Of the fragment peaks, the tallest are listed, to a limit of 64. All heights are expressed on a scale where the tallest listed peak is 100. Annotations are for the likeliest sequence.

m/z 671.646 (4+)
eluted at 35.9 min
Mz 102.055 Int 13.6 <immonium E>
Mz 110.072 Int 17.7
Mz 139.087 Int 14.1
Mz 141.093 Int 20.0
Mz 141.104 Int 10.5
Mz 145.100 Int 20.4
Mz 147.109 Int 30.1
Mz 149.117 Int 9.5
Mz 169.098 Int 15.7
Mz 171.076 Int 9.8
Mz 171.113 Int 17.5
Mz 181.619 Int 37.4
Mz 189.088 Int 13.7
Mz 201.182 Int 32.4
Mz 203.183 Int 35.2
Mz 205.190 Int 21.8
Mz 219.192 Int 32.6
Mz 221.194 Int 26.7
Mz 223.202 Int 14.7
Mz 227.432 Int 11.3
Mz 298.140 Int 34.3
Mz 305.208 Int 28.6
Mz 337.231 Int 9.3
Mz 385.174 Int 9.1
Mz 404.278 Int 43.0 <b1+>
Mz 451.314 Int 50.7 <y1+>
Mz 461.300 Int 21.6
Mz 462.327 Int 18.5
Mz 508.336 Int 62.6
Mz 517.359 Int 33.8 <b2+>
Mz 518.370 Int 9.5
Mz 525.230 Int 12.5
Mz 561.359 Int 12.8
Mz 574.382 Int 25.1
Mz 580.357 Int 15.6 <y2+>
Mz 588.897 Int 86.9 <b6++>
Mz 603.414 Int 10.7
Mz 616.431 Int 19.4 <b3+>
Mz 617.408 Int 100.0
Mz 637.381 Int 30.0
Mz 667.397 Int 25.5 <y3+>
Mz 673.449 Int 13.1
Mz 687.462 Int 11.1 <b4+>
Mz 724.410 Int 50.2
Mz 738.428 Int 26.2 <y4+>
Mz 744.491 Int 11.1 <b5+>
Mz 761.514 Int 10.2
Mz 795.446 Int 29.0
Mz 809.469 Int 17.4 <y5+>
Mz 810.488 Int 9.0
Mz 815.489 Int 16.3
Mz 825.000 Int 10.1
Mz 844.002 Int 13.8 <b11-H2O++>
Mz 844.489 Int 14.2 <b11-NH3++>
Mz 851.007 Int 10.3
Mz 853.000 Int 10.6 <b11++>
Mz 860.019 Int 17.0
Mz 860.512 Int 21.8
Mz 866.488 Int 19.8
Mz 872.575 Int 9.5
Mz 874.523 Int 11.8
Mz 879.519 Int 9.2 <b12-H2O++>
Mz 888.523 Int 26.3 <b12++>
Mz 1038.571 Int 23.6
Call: (+304.21)-VLVAGK(+304.21)PAE(+57.02)SSAVAASEK(+304.21)
ID confidence: doubtful
Alternative assignments: (+304.21)-VLVAGK(+304.21)PAESSAVAASE(+57.02)K(+304.21) [doubtful]
Same sequence; the site is what is uncertain.
Neutral mass: 2682.555 Da

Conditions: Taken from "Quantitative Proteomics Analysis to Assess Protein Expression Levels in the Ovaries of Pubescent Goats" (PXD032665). The sample under study is from Capra hircus. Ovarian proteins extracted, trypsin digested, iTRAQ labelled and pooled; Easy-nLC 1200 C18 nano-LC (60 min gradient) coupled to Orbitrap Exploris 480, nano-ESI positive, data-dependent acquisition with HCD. Conditions of this sample: strain: Anhui white goat; material: ovary; itraq mix: prepubertal and pubertal ovaries. Digested with trypsin.